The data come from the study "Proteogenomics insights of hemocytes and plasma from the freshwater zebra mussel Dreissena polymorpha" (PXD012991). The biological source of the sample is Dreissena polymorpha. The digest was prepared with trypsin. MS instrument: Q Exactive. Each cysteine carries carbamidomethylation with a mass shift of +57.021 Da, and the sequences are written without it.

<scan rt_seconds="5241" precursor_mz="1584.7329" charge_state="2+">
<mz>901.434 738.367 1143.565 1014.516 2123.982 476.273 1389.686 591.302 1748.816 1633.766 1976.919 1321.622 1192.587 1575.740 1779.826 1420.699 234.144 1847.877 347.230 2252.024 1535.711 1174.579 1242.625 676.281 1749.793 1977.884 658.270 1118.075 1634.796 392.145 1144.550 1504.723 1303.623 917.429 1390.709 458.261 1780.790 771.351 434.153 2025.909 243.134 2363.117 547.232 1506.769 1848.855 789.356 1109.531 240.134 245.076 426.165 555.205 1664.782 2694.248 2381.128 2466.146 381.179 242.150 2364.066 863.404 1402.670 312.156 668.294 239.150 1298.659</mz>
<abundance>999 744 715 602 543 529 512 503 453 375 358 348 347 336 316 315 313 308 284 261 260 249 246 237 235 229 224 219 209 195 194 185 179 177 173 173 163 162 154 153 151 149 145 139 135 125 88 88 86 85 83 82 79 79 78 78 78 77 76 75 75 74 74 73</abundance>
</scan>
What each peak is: 234.144 = y2+, 242.150 = int(IQ), 243.134 = b2+, 245.076 = int(DE), 312.156 = b3-H2O+, 347.230 = y3+, 392.145 = int(EDF), 426.165 = int(YFD), 458.261 = y4-H2O+, 476.273 = y4+, 591.302 = y5+, 658.270 = b7-H2O+, 676.281 = b7+, 738.367 = y6+, 771.351 = b8-H2O+, 789.356 = b8+, 901.434 = y7+, 917.429 = b9+, 1014.516 = y8+, 1143.565 = y9+, 1174.579 = b11-H2O+, 1192.587 = b11+, 1242.625 = y10+, 1303.623 = b12-H2O+, 1321.622 = b12+, 1389.686 = y11+, 1402.670 = b13-H2O+, 1420.699 = b13+, 1504.723 = y12+, 1535.711 = b14+, 1575.740 = precursor-H2O++, 1633.766 = y13+, 1664.782 = b15+, 1748.816 = y14+, 1779.826 = b16+, 1847.877 = y15+, 1976.919 = y16+, 2025.909 = b18+, 2123.982 = y17+, 2252.024 = y18+, 2363.117 = y19-NH3+
Suggested sequence: ELSSSGDIQKFEVDEDFVELYFDELSK (confidence 0.90)
Elemental formula: C142H210N30O52
Theoretical neutral mass: 3167.4710 Da
Mass error: -6.2 ppm
Intensity explained: 81%
Cleavages seen: 20 of 26
Source protein: Uncharacterized protein (DPMN_108189, A0A9D4QKP6)
Residues: 758-784
Neutral mass: 3167.451 Da